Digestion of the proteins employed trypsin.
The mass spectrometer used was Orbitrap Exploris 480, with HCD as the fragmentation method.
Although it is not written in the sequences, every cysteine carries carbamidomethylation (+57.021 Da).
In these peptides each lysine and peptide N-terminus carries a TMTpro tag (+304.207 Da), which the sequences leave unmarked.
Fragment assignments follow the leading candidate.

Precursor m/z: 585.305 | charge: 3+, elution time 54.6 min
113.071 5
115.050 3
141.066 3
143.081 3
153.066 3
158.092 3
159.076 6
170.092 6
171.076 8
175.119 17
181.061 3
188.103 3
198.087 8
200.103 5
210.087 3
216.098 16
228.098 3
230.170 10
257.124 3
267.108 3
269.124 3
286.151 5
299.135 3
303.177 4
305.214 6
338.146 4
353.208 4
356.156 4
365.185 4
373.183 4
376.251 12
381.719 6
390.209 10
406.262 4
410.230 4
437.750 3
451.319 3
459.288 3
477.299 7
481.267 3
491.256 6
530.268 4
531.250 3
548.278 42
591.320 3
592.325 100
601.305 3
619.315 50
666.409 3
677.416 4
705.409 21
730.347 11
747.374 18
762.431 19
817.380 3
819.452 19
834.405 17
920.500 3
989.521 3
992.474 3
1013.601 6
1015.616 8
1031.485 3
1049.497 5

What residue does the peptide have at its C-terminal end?
Arginine, symbol R.

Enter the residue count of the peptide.
Peptide length = 15 residues.

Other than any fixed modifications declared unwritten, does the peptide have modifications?
Nope.

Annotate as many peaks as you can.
{"175.119": "y1 +R", "303.177": "y2 +Q", "390.209": "y3 +S", "491.256": "y4 +T", "548.278": "y5 +G", "619.315": "y6 +A", "747.374": "y7 +Q", "834.405": "y8 +S", "992.474": "y10 +GT", "1049.497": "y11 +G", "376.251": "b1 +A", "477.299": "b2 +T", "592.325": "b3 +D", "705.409": "b4 +L", "762.431": "b5 +G", "819.452": "b6 +G", "920.500": "b7 +T", "158.092": "y1-NH3", "286.151": "y2-NH3", "373.183": "y3-NH3", "530.268": "y5-H2O", "531.250": "y5-NH3", "601.305": "y6-H2O", "730.347": "y7-NH3", "365.185": "y7-H2O++", "817.380": "y8-NH3", "1031.485": "y11-H2O", "459.288": "b2-H2O", "989.521": "b8-H2O", "677.416": "a4", "115.050": "int(GG)", "141.066": "int(GT-H2O)", "159.076": "int(GT)", "188.103": "int(SQ-CO)", "198.087": "int(SQ-H2O)", "200.103": "int(QA)", "216.098": "int(SQ)", "257.124": "int(QAG)", "305.214": "whole tag"}

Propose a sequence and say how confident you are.
ATDLGGTSQAGTSQR
Assignment confidence: high

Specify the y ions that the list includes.
y1, y2, y3, y4, y5, y6, y7, y8, y10 and y11.